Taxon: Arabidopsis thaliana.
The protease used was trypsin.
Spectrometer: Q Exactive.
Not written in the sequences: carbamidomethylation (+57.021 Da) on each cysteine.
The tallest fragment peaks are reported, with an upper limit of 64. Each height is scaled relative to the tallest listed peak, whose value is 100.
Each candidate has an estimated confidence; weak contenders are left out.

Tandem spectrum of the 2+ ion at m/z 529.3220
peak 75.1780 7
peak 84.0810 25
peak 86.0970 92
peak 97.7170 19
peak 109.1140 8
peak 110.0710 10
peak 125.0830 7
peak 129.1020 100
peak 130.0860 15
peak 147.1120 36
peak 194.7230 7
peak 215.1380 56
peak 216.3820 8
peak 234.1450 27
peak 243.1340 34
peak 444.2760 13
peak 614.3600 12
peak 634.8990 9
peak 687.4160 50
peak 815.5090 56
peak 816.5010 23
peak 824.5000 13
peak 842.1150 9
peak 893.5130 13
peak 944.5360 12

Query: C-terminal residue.
The residue is lysine (K).

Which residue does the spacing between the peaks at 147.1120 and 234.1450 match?
Gap 87.0330: serine (S), residue mass 87.0320.

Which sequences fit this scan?
1. LEKSRPISK (almost certain, 99%)

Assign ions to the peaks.
84.0810 imm K-NH3
86.0970 imm L/I
129.1020 y1-H2O
130.0860 y1-NH3
147.1120 y1
215.1380 a2
234.1450 y2
243.1340 b2
444.2760 y4
614.3600 b5
687.4160 y6
815.5090 y7
824.5000 b7
893.5130 b8-H2O

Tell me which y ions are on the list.
y1, y2, y4, y6 and y7.